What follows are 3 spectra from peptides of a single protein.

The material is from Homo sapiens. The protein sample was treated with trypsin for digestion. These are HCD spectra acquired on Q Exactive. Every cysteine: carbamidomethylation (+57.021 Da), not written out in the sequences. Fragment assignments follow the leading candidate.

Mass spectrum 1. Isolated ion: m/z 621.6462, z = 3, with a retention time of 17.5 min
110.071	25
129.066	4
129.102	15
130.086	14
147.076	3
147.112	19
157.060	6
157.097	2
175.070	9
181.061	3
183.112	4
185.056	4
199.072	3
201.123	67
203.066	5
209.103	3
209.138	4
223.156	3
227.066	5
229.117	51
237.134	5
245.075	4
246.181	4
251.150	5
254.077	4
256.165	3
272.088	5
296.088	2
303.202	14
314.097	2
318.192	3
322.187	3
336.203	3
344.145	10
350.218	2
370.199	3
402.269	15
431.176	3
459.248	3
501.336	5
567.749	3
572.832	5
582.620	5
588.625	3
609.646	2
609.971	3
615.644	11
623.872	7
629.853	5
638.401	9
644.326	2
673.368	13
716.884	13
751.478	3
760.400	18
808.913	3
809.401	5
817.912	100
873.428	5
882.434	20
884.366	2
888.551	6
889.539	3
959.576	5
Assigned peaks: y_1 +K = 147.112, y_2 +V = 246.181, y_3 +G = 303.202, y_4 +V = 402.269, y_5 +V = 501.336, y_6 +H = 638.401, y_7 +I = 751.478, y_9 +AH = 959.576, y_11 2+ +GQ = 572.832, y_12 2+ +N = 629.853, y_13 2+ +S = 673.368, y_14 2+ +S = 716.884, y_15 2+ +S = 760.400, y_16 2+ +D = 817.912, y_17 2+ +E = 882.434, y_17 3+ = 588.625, b_2 +VE = 229.117, b_3 +D = 344.145, b_4 +S = 431.176, y_1-H2O = 129.102, y_1-NH3 = 130.086, y_16-H2O 2+ = 808.913, y_17-H2O 2+ = 873.428, a_2 = 201.123, precursor-H2O 3+ = 615.644, SS-CO internal = 147.076, SS-H2O internal = 157.060, VG internal = 157.097, SS internal = 175.070, DS-H2O internal = 185.056, DS internal = 203.066, AH internal = 209.103, HV-CO internal = 209.138, HI-CO internal = 223.156, ED-H2O internal = 227.066, HV internal = 237.134, ED internal = 245.075, HI internal = 251.150, VVG internal = 256.165, AHI internal = 322.187, HVV internal = 336.203, IHV internal = 350.218, AHIH internal = 459.248, imm. H = 110.071
Proposed peptide: VEDSSSNGQAHIHVVGVK
Reliability: 99%

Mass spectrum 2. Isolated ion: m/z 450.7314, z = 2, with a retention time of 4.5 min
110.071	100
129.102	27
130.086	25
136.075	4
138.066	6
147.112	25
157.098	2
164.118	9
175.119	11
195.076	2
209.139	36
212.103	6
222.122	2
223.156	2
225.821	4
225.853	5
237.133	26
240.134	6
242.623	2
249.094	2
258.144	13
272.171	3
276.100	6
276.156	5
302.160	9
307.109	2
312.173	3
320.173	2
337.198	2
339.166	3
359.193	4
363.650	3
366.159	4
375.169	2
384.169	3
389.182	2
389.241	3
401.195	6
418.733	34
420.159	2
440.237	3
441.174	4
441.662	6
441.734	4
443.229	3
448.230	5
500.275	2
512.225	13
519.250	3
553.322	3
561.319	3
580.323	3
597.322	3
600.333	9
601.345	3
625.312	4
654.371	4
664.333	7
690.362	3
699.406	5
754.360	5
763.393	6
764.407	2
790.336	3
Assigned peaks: y_1 +K = 147.112, y_2 +E = 276.156, y_3 +L = 389.241, y_5 +M(ox)Q = 664.333, y_6 +V = 763.393, b_2 +HV = 237.133, b_3 +M(ox) = 384.169, b_4 +Q = 512.225, b_5 +L = 625.312, b_6 +E = 754.360, y_1-H2O = 129.102, y_1-NH3 = 130.086, y_2-H2O = 258.144, y_4-NH3 = 500.275, y_5-CH4SO = 600.333, y_6-CH4SO = 699.406, b_3-CH4SO = 320.173, b_3-H2O = 366.159, b_4-CH4SO = 448.230, a_2 = 209.139, precursor-CH4SO 2+ = 418.733, precursor-H2O 2+ = 441.734, M(ox)Q internal = 276.100, VM(ox)Q internal = 375.169, M(ox)QL internal = 389.182, imm. H = 110.071
Proposed peptide: HVM(ox)QLEK
Reliability: 99%

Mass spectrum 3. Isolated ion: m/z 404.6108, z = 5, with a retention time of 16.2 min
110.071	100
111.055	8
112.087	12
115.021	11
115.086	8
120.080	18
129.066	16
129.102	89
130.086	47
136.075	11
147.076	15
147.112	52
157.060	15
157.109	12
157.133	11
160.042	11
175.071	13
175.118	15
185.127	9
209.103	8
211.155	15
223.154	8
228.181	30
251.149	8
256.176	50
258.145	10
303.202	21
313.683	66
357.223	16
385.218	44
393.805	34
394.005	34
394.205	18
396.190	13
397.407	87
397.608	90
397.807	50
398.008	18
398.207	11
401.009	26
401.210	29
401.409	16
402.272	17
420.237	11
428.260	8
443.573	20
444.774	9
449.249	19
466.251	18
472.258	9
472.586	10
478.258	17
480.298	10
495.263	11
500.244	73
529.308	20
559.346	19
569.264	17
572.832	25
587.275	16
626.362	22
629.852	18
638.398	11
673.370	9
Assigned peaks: y_1 +K = 147.112, y_3 +GV = 303.202, y_4 +V = 402.272, y_6 +HV = 638.398, y_8 2+ +HI = 444.774, y_11 2+ +GQA = 572.832, y_12 2+ +N = 629.852, y_12 3+ = 420.237, y_13 2+ +S = 673.370, y_13 3+ = 449.249, y_14 3+ +S = 478.258, b_2 +RV = 256.176, b_3 +E = 385.218, b_4 +D = 500.244, b_5 +S = 587.275, y_1-H2O = 129.102, y_1-NH3 = 130.086, b_2-NH3 2+ = 120.080, b_5-H2O = 569.264, a_2 = 228.181, a_3 = 357.223, precursor-H2O 5+ = 401.009, precursor-NH3 5+ = 401.210, SS-CO internal = 147.076, SS-H2O internal = 157.060, SS internal = 175.071, AH internal = 209.103, HI-CO internal = 223.154, HI internal = 251.149, imm. H = 110.071, imm. R-NH3 = 112.087, precursor-NH3 5+ M+1 = 401.409
Proposed peptide: RVEDSSSNGQAHIHVVGVK
Reliability: 99%

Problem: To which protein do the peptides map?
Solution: AT-rich interactive domain-containing protein 2 (ARID2, Q68CP9).